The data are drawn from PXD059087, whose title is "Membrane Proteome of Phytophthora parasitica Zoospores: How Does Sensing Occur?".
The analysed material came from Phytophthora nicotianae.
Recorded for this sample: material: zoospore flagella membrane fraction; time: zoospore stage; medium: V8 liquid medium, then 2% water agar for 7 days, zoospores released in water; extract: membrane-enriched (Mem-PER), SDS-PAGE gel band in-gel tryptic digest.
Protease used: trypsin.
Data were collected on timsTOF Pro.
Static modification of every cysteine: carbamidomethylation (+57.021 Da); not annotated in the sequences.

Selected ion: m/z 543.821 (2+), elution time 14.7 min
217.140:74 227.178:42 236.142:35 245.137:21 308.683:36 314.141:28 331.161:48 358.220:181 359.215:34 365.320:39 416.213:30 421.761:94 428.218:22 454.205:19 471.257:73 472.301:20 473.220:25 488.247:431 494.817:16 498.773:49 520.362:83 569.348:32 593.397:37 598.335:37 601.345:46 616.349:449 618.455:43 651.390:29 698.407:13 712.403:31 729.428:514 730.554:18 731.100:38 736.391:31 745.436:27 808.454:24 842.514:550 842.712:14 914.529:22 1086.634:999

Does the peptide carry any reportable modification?
No, none to report.

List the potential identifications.
MLILKPSER
Confidence: very high

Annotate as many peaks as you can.
217.14 a2 | 227.18 int(LI) | 245.14 b2 | 358.22 b3 | 421.76 y7++ | 488.25 y4 | 598.34 y5-H2O | 616.35 y5 | 712.40 y6-NH3 | 729.43 y6 | 842.51 y7 | 1086.63 precursor

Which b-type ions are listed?
b2 and b3.